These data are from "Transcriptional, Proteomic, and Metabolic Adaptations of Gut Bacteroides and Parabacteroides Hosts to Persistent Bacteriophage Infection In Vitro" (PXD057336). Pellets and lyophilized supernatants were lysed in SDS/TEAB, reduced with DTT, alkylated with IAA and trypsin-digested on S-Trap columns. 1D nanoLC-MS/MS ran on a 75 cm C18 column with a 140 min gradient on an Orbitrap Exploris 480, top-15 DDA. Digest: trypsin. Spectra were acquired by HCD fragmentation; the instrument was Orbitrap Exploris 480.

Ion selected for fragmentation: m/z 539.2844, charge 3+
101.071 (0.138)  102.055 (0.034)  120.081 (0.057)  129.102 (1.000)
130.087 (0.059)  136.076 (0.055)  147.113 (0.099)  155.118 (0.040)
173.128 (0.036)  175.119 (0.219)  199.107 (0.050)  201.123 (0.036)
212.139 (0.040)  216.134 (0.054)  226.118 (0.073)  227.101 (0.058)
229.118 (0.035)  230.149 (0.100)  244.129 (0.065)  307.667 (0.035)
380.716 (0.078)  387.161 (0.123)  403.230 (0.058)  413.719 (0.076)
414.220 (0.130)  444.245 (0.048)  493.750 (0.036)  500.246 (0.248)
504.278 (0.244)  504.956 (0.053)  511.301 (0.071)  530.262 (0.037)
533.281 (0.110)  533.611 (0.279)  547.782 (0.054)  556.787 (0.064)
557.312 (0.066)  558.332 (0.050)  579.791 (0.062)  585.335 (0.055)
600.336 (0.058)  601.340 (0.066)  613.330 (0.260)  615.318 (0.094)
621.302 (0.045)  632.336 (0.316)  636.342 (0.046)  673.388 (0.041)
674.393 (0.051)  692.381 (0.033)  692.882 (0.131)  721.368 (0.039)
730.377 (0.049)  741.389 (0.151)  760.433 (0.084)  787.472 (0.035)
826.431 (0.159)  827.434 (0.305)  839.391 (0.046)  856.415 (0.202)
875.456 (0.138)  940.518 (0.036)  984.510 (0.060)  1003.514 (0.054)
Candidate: RDDLLQDKQTLDR [99%]
Modifications: none
Chemical formula: C66H114N22O25
Precursor mass error: -0.7 ppm
Matched intensity: 49%
Bonds covered: 10 of 12
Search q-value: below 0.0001
From protein: Transcription termination factor Rho (rho, A0A412YG08)
Residues: 638-650
Measured neutral mass: 1614.831 Da
Peaks accounted for: 101.071 imm. Q, 175.119 y1, 201.123 int. DL-CO, 229.118 int. DL, 244.129 y4-NH3++, 307.667 y5-H2O++, 380.716 y6++, 387.161 b3, 403.230 y3, 493.750 y8-NH3++, 500.246 b4, 504.278 y4, 533.281 parent-H2O+++, 533.611 parent-NH3+++, 547.782 b9-H2O++, 556.787 b9++, 585.335 a5, 613.330 b5, 632.336 y5, 721.368 b12++, 730.377 y12++, 741.389 b6, 760.433 y6, 839.391 b7-NH3, 856.415 b7, 875.456 y7, 984.510 b8, 1003.514 y8